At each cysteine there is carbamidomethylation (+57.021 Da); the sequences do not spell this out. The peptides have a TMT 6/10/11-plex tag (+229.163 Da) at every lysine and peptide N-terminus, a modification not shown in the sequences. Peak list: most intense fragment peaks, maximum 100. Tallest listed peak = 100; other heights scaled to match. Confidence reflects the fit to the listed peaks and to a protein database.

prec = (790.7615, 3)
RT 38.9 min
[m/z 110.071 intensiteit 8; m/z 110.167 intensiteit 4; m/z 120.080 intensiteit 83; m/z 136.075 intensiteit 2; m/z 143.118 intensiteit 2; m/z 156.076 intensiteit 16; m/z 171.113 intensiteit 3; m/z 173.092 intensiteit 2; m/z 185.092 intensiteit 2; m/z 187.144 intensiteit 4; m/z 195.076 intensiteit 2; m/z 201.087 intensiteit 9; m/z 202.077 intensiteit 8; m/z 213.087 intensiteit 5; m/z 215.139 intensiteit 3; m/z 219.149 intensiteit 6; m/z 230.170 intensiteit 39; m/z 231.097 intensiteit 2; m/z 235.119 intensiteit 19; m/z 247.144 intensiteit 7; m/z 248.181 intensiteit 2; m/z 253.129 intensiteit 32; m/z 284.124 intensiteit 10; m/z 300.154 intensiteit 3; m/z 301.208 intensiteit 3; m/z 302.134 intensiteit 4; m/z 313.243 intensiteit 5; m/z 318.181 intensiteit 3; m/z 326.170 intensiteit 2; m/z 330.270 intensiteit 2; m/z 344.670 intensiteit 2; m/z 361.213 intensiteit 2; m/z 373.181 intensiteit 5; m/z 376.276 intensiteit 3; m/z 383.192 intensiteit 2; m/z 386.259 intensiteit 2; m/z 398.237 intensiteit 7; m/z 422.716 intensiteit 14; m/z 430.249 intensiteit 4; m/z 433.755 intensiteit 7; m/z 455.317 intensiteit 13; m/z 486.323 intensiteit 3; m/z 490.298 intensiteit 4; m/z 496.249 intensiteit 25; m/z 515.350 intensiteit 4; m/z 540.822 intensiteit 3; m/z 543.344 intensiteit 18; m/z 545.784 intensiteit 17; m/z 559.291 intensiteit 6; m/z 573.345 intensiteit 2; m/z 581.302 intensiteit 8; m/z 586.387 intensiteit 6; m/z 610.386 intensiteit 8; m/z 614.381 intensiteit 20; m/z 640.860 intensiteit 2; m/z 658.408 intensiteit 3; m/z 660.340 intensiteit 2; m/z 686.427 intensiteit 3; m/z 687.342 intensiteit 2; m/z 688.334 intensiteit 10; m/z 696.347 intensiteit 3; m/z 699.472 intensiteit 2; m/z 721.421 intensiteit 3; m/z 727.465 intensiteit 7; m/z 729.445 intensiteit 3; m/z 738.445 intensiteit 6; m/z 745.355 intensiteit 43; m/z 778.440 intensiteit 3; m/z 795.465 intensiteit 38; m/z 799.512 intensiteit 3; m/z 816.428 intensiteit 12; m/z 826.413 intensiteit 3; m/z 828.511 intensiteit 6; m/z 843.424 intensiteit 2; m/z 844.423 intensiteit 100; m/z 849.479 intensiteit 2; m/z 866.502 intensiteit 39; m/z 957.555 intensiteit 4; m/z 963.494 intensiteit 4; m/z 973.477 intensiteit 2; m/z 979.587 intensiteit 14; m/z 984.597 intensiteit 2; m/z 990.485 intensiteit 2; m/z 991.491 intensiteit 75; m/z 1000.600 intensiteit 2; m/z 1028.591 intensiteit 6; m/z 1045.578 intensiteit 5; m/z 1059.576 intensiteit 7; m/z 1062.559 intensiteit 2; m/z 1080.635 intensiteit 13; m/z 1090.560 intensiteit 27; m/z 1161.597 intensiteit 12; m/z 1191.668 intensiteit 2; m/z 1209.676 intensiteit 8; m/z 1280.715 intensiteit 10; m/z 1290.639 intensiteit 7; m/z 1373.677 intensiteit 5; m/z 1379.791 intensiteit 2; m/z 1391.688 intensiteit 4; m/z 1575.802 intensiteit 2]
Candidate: AEEEGVFVAETLAGQKPH - secure
Modified residues: only the fixed ones | Explained intensity: 83% | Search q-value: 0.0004 | Peptide ends: one end was not made by the enzyme | Order not fixed by the main ion series: none
Annotated peaks:
m/z 156.076: y1
m/z 253.129: y2
m/z 610.386: y3
m/z 738.445: y4
m/z 795.465: y5
m/z 398.237: y5²⁺
m/z 866.502: y6
m/z 433.755: y6²⁺
m/z 979.587: y7
m/z 490.298: y7²⁺
m/z 1080.635: y8
m/z 540.822: y8²⁺
m/z 1209.676: y9
m/z 1280.715: y10
m/z 640.860: y10²⁺
m/z 1379.791: y11
m/z 301.208: b1
m/z 430.249: b2
m/z 559.291: b3
m/z 688.334: b4
m/z 745.355: b5
m/z 844.423: b6
m/z 991.491: b7
m/z 1090.560: b8
m/z 1161.597: b9
m/z 1290.639: b10
m/z 1391.688: b11
m/z 1575.802: b13
m/z 1059.576: b16²⁺
m/z 235.119: y2-H2O
m/z 721.421: y4-NH3
m/z 361.213: y4-NH3²⁺
m/z 778.440: y5-NH3
m/z 849.479: y6-NH3
m/z 1191.668: y9-H2O
m/z 826.413: b6-H2O
m/z 973.477: b7-H2O
m/z 1373.677: b11-H2O
m/z 660.340: a4
m/z 816.428: a6
m/z 963.494: a7
m/z 1062.559: a8
m/z 143.118: int. VA-CO
m/z 171.113: int. VA
m/z 173.092: int. AE-CO
m/z 187.144: int. TL-CO
m/z 201.087: int. AE
m/z 213.087: int. ET-H2O
m/z 215.139: int. TL
m/z 219.149: int. VF-CO
m/z 231.097: int. ET
m/z 247.144: int. VF
m/z 284.124: int. AET-H2O
m/z 300.154: int. VAE
m/z 302.134: int. AET
m/z 318.181: int. FVA
m/z 455.317: int. KP
m/z 486.323: int. QK
m/z 543.344: int. GQK
m/z 614.381: int. AGQK
m/z 110.071: imm. H
m/z 120.080: imm. F
m/z 230.170: cleaved tag

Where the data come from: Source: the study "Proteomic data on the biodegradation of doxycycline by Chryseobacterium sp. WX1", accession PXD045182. Taxonomy: Chryseobacterium sp. P567. The sample: strain: WX1; material: cells; time: 24 h; medium: doxycycline degradation medium. Peptides were generated by digestion with trypsin. Recorded with HCD fragmentation (instrument: Orbitrap Exploris 480).